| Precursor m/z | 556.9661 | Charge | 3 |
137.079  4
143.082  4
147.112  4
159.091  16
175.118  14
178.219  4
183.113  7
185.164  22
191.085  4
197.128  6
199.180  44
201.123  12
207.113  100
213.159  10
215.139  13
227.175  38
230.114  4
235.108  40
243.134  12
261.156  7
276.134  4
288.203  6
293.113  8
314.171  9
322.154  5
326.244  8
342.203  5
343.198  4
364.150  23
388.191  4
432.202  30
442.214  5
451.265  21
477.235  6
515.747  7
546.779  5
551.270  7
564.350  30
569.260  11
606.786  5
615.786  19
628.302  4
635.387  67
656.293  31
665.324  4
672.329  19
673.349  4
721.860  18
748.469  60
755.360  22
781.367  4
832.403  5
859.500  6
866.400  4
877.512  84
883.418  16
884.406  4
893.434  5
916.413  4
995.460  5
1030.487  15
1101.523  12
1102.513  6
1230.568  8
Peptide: LLVLEAFQVSHPC(+57.02)R
Assignment confidence: 99%
Modifications: carbamidomethylation on C13; Formula: C75H121N21O20S; Bonds covered: 11 of 13; Protein: Maleylacetoacetate isomerase (GSTZ1, O43708); Organism: Homo sapiens; Precursor neutral mass: 1667.876 Da; Order not fixed by the main ion series: P12-C13
Explained peaks:
ion	m/z
y1 +R	175.118
y3 +PC(+57.02)	432.202
y4 +H	569.260
y5 +S	656.293
y6 +V	755.360
y7 +Q	883.418
y7²⁺	442.214
y8 +F	1030.487
y8²⁺	515.747
y9 +A	1101.523
y9²⁺	551.270
y10 +E	1230.568
y10²⁺	615.786
y11²⁺ +L	672.329
y12²⁺ +V	721.860
b2 +LL	227.175
b3 +V	326.244
y7-NH3	866.400
y10-H2O²⁺	606.786
a2	199.180
internal LEA	314.171
internal VLE	342.203
Further peaks fit a co-eluting peptide: AYELALYLR, 2+, precursor 556.31. Ions: b2 235.108, y2 288.203, b3 364.150, y3 451.265, b4 477.235, y4 564.350, y5 635.387, y6 748.469, y7 877.512

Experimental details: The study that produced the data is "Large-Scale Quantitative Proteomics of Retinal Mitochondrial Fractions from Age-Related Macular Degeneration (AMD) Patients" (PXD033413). Organism of origin: Homo sapiens. Experimental condition: material: retinal pigment epithelium, organelle-enriched fraction; clinical group: early AMD (Minnesota Grading System stage 2). Digested with trypsin. Run on Orbitrap Fusion Lumos.